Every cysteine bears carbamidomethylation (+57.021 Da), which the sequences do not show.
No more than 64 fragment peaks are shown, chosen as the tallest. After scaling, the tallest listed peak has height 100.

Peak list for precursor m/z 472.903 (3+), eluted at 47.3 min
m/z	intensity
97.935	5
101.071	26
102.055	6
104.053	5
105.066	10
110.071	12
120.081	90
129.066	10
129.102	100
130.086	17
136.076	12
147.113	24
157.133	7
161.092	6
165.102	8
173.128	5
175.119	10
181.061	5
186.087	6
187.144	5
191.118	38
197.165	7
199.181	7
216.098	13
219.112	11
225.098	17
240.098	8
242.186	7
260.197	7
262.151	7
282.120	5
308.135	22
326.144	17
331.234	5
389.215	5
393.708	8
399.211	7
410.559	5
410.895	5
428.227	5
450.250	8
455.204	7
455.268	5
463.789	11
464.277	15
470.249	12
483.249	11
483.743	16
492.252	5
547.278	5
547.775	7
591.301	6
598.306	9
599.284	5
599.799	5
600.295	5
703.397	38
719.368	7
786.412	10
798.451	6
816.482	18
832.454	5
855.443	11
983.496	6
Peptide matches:
1. AFSQQGSLQAHSR [99%]
Modifications: none
Molecular formula: C59H93N21O20
Calculated monoisotopic mass: 1415.6906 Da
Bonds covered: 8 of 12
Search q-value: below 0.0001
From protein: C2H2-type domain-containing protein (NEMVEDRAFT_v1g34342, A7RI19)
Protein's organism: Nematostella vectensis
Observed mass: 1415.687 Da
Labelled peaks:
  175.119 y1
  262.151 y2
  399.211 y3
  470.249 y4
  598.306 y5
  855.443 y8
  428.227 y8^2
  983.496 y9
  492.252 y9^2
  599.799 y11^2
  219.112 b2
  483.249 y9-18^2
  483.743 y9-17^2
  547.278 y10-18^2
  547.775 y10-17^2
  191.118 a2
  101.071 imm Q
  110.071 imm H
  120.081 imm F

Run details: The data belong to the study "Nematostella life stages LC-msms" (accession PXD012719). This sample is of Nematostella vectensis origin. Protein digestion was performed with trypsin. Instrument used: Q Exactive. Fragmentation used: HCD.